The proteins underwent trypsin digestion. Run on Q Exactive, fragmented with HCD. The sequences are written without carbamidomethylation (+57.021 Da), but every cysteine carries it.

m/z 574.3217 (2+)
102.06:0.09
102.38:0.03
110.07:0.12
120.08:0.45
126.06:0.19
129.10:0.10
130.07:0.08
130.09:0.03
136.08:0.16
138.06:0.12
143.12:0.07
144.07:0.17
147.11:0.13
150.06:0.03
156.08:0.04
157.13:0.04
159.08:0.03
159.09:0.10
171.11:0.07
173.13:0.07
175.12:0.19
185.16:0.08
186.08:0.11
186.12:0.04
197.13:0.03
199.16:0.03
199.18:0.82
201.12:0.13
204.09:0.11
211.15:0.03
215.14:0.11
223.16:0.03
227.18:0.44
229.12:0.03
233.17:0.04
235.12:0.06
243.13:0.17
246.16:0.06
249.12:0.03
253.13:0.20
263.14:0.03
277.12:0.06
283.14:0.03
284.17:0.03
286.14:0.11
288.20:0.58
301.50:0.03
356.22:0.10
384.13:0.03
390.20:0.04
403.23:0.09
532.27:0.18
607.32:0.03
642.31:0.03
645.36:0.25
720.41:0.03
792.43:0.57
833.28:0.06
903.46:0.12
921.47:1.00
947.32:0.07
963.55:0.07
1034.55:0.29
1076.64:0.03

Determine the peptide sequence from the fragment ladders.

Since the precursor at m/z 574.3217 has charge 2+, its neutral mass is 1146.629 Da.

Starting from water plus a proton (19.018), the y series reads from the C-terminus:
y1 175.12: +156.10 = R
y2 288.20: +113.08 = L/I
y3 403.23: +115.03 = D
y4 532.27: +129.04 = E
y5 645.36: +113.09 = L/I
y6 792.43: +147.07 = F
y7 921.47: +129.04 = E
y8 1034.55: +113.08 = L/I
From: last y ion; to: whole peptide (MH+); difference: 113.09 = L/I

For the b series, read from the N-terminus and start from a proton (1.007):
b2 227.18: +226.17 = possibly L/I + L/I
b3 356.22: +129.04 = E

It matches ILEFIEDLR, which is 1146.628 Da by calculation. The masses do not tell L from I, so that choice is not read from the ladders.

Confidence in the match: 99%
Annotation: immonium E 102.06; immonium F 120.08; y1 175.12; a2 199.18; DL-CO internal 201.12; LE-CO internal 215.14; b2 227.18; DL internal 229.12; LE internal 243.13; EF-CO internal 249.12; EF internal 277.12; y2 288.20; b3 356.22; LEF internal 390.20; y3 403.23; y4 532.27; y5 645.36; y6 792.43; y7-H2O 903.46; y7 921.47; y8 1034.55